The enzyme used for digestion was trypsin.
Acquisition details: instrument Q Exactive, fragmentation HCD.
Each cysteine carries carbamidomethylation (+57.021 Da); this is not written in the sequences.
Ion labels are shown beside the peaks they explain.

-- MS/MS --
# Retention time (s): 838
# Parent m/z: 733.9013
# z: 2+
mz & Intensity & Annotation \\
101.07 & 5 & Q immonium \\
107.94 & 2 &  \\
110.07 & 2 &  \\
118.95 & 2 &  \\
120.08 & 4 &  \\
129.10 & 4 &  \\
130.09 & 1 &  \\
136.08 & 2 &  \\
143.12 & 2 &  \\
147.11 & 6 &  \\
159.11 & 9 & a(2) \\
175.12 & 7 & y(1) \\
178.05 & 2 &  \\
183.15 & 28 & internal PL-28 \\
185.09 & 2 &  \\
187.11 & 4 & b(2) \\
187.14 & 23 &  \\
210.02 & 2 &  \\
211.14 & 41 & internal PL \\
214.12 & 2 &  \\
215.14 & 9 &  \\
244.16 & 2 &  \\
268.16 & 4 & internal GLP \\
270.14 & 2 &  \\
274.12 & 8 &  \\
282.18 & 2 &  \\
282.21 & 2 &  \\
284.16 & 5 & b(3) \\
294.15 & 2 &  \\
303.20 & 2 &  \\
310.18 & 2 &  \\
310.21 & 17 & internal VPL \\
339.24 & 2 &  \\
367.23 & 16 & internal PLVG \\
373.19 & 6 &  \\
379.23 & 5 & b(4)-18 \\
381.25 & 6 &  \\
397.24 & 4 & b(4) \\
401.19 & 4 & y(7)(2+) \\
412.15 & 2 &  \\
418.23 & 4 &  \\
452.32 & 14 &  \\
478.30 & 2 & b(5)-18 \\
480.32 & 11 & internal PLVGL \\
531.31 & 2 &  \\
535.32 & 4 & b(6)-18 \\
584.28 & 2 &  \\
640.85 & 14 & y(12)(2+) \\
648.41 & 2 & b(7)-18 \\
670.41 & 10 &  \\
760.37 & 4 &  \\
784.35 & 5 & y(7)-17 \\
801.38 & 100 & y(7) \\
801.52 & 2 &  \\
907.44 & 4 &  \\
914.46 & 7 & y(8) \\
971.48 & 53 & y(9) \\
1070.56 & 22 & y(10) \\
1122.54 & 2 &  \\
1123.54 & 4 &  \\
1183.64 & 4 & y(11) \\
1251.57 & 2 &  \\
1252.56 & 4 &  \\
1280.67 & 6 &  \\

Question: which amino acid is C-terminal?
R, that is, arginine.

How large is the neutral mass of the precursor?
Take the m/z, subtract 1.00728, multiply what remains by 2, and you get 1465.788 Da.

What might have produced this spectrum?
1. SVPLVGLPGTNQER (0.99)

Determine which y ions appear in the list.
y1, y7, y8, y9, y10, y11 and y12.

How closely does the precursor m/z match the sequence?
m/z (calc) = 733.9017; error = -0.6 ppm.

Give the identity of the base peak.
m/z 801.38 is due to y(7), that is, the last 7 residues (PGTNQER), charge 1+.

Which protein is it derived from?
Nucleoside diphosphate kinase, mitochondrial (ndkM, P34093, Dictyostelium discoideum), residues 61 to 74.